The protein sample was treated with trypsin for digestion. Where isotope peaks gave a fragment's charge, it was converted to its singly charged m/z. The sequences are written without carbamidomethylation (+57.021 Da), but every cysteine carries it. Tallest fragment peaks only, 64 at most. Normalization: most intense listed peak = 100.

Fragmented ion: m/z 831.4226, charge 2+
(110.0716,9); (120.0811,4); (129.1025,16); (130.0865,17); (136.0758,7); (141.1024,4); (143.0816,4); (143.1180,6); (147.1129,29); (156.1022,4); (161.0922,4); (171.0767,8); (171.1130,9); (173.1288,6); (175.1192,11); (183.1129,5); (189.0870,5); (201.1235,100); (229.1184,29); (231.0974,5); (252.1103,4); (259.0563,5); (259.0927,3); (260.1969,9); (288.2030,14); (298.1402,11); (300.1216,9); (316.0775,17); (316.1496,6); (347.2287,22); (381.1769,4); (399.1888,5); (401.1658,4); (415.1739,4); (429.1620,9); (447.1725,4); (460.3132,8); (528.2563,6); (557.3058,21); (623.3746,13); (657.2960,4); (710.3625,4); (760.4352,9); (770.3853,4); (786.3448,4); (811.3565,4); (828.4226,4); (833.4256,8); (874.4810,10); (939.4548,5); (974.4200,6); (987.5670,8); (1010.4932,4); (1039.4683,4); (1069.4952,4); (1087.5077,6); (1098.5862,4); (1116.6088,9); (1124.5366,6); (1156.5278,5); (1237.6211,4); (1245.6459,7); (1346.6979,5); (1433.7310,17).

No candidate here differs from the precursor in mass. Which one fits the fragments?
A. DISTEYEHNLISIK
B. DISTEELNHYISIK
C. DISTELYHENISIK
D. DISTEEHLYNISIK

The answer is B.

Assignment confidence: 99%
Annotation: 110.07 (imm(H)), 129.10 (y1-H2O+), 130.09 (y1-NH3+), 136.08 (imm(Y)), 147.11 (y1+), 161.09 (int(ST-CO)), 171.08 (int(ST-H2O)), 189.09 (int(ST)), 201.12 (a2+), 229.12 (b2+), 231.10 (int(TE)), 252.11 (int(NH)), 259.09 (int(EE)), 260.20 (y2+), 298.14 (b3-H2O+), 316.15 (b3+), 347.23 (y3+), 399.19 (b4-H2O+), 415.17 (int(NHY)), 447.17 (int(STEE)), 460.31 (y4+), 528.26 (int(LNHY)), 623.37 (y5+), 760.44 (y6+), 874.48 (y7+), 987.57 (y8+), 1039.47 (b9+), 1098.59 (y9-H2O+), 1116.61 (y9+), 1245.65 (y10+), 1346.70 (y11+), 1433.73 (y12+)